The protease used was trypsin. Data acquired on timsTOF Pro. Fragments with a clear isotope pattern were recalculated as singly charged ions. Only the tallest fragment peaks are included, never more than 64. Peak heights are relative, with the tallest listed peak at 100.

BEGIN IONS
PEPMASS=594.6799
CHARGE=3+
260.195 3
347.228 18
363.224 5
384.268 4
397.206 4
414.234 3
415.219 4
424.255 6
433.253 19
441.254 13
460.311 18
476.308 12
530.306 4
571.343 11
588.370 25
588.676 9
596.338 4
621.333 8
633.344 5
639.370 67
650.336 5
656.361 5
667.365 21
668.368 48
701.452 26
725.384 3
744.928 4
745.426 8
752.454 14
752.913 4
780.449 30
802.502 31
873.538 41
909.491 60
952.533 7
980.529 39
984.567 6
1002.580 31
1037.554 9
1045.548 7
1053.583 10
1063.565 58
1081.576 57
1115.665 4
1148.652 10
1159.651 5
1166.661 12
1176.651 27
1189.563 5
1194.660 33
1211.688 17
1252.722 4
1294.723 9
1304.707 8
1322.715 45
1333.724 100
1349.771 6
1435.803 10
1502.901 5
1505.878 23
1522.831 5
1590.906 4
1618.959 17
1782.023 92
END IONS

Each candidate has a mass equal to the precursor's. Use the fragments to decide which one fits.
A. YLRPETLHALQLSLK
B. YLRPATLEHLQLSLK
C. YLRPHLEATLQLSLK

C
The counts of b and y ions that match are 16 for A, 16 for B and 24 for C.

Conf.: firm
Ions assigned:
260.195: y2
347.228: y3
460.311: y4
588.370: y5
701.452: y6
802.502: y7
873.538: y8
1002.580: y9
1115.665: y10
1252.722: y11
1349.771: y12
1505.878: y13
1618.959: y14
433.253: b3
530.306: b4
667.365: b5
780.449: b6
909.491: b7
980.529: b8
1081.576: b9
1194.660: b10
1322.715: b11
1435.803: b12
1522.831: b13
571.343: y5-NH3
984.567: y9-H2O
744.928: y13-NH3++
650.336: b5-NH3
1063.565: b9-H2O
1176.651: b10-H2O
1304.707: b11-H2O
752.913: b13-H2O++
639.370: a5
752.454: a6
952.533: a8
1053.583: a9
1166.661: a10
1294.723: a11
588.676: prec-H2O+++
1782.023: prec
414.234: ATLQ internal
415.219: LEAT internal